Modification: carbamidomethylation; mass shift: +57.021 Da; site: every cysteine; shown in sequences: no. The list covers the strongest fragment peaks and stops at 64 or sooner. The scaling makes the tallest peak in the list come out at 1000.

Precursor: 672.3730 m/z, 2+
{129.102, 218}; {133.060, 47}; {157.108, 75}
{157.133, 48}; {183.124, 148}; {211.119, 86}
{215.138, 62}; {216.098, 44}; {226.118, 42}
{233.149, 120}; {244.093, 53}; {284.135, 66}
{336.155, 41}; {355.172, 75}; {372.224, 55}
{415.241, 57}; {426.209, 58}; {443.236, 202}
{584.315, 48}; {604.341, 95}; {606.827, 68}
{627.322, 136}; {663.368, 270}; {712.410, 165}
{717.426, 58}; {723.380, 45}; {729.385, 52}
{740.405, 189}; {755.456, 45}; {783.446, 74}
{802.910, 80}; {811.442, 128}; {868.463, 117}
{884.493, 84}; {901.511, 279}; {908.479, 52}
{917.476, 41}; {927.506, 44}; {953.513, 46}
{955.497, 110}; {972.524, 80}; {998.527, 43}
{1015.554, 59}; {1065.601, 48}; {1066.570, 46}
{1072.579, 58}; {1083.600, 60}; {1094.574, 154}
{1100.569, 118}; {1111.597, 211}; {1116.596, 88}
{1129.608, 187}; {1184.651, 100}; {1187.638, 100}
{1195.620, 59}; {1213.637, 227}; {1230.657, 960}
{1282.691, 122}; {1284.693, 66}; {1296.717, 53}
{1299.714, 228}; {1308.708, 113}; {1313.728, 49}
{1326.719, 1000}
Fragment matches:
y2 +TL 233.149
y6 604.341
y7 +I 717.426
y9 +PS 901.511
y10 +N 1015.554
y11 +T 1116.596
y12 +A 1187.638
b4 443.236
b6 +PS 627.322
b7 +I 740.405
b8 +A 811.442
b9 +G 868.463
b10 +S 955.497
b11 +R 1111.597
b12^2 +T 606.827
y2-H2O 215.138
y3-NH3 372.224
y10-NH3 998.527
b2-NH3 211.119
b4-NH3 426.209
b7-NH3 723.380
b11-NH3 1094.574
b12-NH3 1195.620
a4 415.241
a7 712.410
a8 783.446
a10 927.506
a11 1083.600
precursor-H2O^2 663.368
int AGS 216.098
First choice: RATNPSIAGSRTL (99%)
Mods: none
Theoretical neutral mass: 1342.7317 Da
Explained intensity: 41%
Bonds covered: 11 of 12
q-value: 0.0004
Measured neutral mass: 1342.731 Da

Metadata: This one is from Caenorhabditis elegans. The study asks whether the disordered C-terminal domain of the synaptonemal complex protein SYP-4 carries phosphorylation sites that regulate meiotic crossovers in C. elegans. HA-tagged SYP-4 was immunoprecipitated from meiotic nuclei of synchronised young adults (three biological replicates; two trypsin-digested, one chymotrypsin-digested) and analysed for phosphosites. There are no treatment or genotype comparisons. Sample conditions: strain: syp-4::ha(ie29); gfp::cosa-1(meIs8); genotype: HA-tagged SYP-4, GFP-tagged COSA-1; material: meiotic nuclei from germline; time: young adult (48 hours after L1); medium: peptone-enriched nematode growth medium with E. coli OP50; treatment: bait: anti-HA antibody (SYP-4::HA); extract: anti-HA immunoprecipitation, in-gel digestion. The protease used was chymotrypsin.